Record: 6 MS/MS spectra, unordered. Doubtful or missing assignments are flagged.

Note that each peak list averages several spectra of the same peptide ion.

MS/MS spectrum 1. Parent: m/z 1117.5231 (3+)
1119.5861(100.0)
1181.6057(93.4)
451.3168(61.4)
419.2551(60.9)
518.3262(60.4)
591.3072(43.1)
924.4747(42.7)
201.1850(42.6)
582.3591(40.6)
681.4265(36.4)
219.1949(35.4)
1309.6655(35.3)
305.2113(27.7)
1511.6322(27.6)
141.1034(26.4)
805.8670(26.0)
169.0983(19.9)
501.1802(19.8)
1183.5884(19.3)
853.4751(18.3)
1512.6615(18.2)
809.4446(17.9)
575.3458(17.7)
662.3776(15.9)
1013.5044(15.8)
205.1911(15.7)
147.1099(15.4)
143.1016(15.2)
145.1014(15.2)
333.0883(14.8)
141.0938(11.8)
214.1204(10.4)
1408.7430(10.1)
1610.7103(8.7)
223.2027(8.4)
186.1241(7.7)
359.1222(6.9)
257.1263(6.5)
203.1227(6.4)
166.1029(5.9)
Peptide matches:
1. [iTRAQ8plex]-NVGSFDNNDEN[Deamidated]VGSGMVGAPAC[Carbamidomethyl]GDVMK[iTRAQ8plex] (45%)
2. [iTRAQ8plex]-NVGSFDNN[Deamidated]DENVGSGMVGAPAC[Carbamidomethyl]GDVMK[iTRAQ8plex] (30%)
3. [iTRAQ8plex]-NVGSFDN[Deamidated]NDENVGSGMVGAPAC[Carbamidomethyl]GDVMK[iTRAQ8plex] (20%)
The peaks do not settle the modification site.
Identified fragments for the first candidate:
1181.6057  y8
451.3168  y1
419.2551  b1
518.3262  b2
591.3072  y8²⁺
924.4747  b6
582.3591  y2
681.4265  y3
1309.6655  y10
305.2113  whole tag
141.1034  int AP-CO
169.0983  int AP
501.1802  int PAC[Carbamidomethyl]GD
853.4751  y5
809.4446  b5
575.3458  b3
662.3776  b4
1013.5044  y6
333.0883  int C[Carbamidomethyl]GD
1610.7103  b12
359.1222  int NDE

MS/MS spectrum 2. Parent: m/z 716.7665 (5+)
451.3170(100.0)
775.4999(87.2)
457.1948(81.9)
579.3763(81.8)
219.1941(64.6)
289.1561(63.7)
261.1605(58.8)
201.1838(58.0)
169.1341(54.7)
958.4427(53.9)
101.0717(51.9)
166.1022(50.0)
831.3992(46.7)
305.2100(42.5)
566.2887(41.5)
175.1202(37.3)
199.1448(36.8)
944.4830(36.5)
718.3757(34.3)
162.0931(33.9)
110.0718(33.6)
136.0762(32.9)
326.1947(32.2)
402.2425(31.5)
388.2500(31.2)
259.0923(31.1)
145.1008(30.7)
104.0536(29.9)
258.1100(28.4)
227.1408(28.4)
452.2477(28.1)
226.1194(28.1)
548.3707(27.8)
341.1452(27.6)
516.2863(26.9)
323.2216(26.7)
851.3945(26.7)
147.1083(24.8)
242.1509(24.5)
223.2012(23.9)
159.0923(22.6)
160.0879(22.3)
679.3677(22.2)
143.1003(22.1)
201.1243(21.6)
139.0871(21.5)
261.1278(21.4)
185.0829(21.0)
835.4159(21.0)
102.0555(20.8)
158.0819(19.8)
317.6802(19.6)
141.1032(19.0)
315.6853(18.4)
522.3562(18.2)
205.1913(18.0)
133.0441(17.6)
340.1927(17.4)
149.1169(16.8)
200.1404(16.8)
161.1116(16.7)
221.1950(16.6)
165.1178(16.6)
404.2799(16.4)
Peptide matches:
1. [iTRAQ8plex]-M[Oxidation]NIIN[Deamidated]GGEHADNNVDIQEFMIQPVGAK[iTRAQ8plex] (70%)
2. [iTRAQ8plex]-M[Oxidation]NIINGGEHADNN[Deamidated]VDIQEFMIQPVGAK[iTRAQ8plex] (10%)
3. [iTRAQ8plex]-M[Oxidation]NIINGGEHADN[Deamidated]NVDIQEFMIQPVGAK[iTRAQ8plex] (10%)
The peaks do not settle the modification site.
Identified fragments for the first candidate:
451.3170  y1
775.4999  y5
579.3763  y3
958.4427  b15²⁺
101.0717  Imm-Q
305.2100  whole tag
566.2887  b2
110.0718  Imm-H
388.2500  y5²⁺
104.0536  Imm-M
452.2477  b1
851.3945  b13²⁺
679.3677  b3
102.0555  Imm-E
522.3562  y2

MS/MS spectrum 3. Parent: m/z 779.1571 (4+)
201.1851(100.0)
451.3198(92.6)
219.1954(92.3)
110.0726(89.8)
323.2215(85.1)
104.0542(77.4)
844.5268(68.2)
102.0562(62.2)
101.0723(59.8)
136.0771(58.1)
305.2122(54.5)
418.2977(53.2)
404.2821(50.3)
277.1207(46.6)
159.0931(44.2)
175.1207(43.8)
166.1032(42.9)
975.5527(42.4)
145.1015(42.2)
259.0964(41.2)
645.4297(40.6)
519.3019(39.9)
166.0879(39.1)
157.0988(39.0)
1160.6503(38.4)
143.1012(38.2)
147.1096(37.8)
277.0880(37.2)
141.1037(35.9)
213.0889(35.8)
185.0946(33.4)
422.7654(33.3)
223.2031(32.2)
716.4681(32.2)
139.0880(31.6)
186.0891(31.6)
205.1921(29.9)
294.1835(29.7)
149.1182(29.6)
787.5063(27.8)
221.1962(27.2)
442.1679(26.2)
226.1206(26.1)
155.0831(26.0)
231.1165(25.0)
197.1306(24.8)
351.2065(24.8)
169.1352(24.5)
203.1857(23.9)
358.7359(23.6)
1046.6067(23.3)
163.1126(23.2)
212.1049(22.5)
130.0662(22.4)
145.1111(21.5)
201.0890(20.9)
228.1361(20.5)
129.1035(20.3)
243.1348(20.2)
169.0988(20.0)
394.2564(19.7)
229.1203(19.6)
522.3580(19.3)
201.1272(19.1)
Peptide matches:
1. [iTRAQ8plex]-LQVAAGMANPSPPVGPALGQQGVNIM[Oxidation]EF (90%)
Theoretical neutral mass: 3112.5992 Da
Identified fragments:
104.0542  Imm-M
844.5268  b6
102.0562  Imm-E
101.0723  Imm-Q
305.2122  whole tag
418.2977  b1
277.1207  y2-H2O
645.4297  b3
519.3019  int PPVGPA
166.0879  y1
1160.6503  b9
716.4681  b4
294.1835  int PPV
787.5063  b5
442.1679  y3
226.1206  int GPA
351.2065  int PPVG
1046.6067  b8

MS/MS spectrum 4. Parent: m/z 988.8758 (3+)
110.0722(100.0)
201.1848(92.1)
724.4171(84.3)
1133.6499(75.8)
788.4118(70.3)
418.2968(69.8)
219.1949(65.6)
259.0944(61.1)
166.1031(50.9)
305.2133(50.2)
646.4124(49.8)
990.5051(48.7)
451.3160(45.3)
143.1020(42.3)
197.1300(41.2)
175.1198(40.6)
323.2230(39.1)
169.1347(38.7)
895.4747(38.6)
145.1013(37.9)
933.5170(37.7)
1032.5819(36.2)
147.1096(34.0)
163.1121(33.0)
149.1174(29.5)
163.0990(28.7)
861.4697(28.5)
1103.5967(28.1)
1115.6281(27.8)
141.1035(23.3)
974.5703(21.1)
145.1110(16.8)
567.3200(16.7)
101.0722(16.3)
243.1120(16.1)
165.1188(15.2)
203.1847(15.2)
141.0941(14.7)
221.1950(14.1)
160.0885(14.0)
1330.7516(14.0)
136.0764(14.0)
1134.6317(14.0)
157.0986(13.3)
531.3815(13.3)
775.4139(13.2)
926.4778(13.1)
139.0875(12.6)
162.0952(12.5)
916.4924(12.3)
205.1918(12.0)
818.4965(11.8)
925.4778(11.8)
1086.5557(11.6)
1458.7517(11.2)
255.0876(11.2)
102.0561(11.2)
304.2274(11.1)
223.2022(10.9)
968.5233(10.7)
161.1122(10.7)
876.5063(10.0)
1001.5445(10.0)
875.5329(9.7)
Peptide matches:
1. [iTRAQ8plex]-LIDETGVTPVINQIELHPLM[Oxidation]QQR (90%)
Theoretical neutral mass: 2963.6057 Da
Identified fragments:
110.0722  Imm-H
724.4171  y6-CH4SO
1133.6499  b8
788.4118  y6
418.2968  b1
305.2133  whole tag
646.4124  b3
175.1198  y1
933.5170  b6
1032.5819  b7
861.4697  y7-CH4SO
1103.5967  y9-CH4SO
1115.6281  b8-H2O
974.5703  y8-CH4SO
101.0722  Imm-Q
531.3815  b2
926.4778  y7 isotope
916.4924  y15²⁺
925.4778  y7
1086.5557  y19-H2O²⁺
102.0561  Imm-E
876.5063  b5

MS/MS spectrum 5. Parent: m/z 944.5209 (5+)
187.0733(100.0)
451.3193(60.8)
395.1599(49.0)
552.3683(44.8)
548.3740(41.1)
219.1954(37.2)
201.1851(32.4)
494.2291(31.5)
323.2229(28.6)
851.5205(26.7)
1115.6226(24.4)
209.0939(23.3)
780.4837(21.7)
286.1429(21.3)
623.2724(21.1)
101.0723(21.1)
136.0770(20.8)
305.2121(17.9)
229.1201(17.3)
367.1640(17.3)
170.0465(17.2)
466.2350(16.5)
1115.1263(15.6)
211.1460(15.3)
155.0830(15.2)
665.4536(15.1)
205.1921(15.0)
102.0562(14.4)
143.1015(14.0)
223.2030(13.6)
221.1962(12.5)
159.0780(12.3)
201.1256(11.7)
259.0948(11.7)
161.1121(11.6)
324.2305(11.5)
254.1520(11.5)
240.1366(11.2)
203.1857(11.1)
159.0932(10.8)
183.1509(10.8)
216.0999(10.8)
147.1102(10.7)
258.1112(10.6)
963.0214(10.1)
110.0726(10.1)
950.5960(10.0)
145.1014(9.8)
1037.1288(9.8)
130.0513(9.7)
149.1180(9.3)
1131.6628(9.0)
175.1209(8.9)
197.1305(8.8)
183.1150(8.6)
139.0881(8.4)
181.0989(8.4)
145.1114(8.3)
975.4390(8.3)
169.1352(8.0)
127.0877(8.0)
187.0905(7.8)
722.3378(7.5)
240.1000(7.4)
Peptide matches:
1. [iTRAQ8plex]-Q[Gln->pyro-Glu]PGEVEVPVIGGHSGVTILPLLSQVPGVSFTEQEVADLTK[iTRAQ8plex] (60%)
Identified fragments:
451.3193  y1
552.3683  y2
851.5205  y5
780.4837  y4
101.0723  Imm-Q
305.2121  whole tag
665.4536  y3
102.0562  Imm-E
324.2305  y3-H2O²⁺
963.0214  y15²⁺
110.0726  Imm-H
950.5960  y6

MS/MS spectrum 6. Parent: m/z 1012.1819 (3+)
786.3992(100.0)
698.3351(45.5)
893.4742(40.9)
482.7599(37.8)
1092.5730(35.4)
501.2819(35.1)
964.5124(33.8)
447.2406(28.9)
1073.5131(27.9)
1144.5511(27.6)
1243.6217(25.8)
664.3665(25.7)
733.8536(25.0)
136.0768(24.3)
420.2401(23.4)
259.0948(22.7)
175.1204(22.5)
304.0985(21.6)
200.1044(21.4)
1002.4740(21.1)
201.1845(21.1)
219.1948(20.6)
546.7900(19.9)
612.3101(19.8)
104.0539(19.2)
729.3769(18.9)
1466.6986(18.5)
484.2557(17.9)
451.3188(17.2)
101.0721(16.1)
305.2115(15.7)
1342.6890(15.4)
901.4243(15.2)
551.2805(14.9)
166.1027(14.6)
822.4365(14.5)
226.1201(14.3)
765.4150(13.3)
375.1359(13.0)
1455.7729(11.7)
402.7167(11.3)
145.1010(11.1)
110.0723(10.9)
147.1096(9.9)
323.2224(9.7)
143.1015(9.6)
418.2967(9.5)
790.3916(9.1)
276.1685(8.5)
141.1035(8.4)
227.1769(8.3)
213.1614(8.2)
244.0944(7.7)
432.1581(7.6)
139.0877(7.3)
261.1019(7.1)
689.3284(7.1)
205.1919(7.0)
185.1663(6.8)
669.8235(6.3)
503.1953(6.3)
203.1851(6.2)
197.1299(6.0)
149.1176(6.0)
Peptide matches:
1. [iTRAQ8plex]-N[Deamidated]MITGAAQMDGAILVVAATDGPMPQTR (99%)
Theoretical neutral mass: 3033.5240 Da
Identified fragments:
786.3992  y7
893.4742  b6
1092.5730  b8
501.2819  y4
964.5124  b7
1073.5131  y10
1144.5511  y11
1243.6217  y12
664.3665  b3
420.2401  b1
175.1204  y1
304.0985  int MDG
200.1044  int AQ
1002.4740  y9
104.0539  Imm-M
729.3769  y6
1466.6986  b12
484.2557  y4-NH3
101.0721  Imm-Q
305.2115  whole tag
1342.6890  y13
901.4243  y8
551.2805  b2
822.4365  b5
226.1201  int PQ
765.4150  b4
375.1359  int QMD
1455.7729  y14
276.1685  y2
227.1769  int IL
213.1614  int LV
244.0944  int DGA
432.1581  int QMDG
185.1663  int LV-CO

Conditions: Sample from Escherichia coli. Peptides were fragmented with HCD.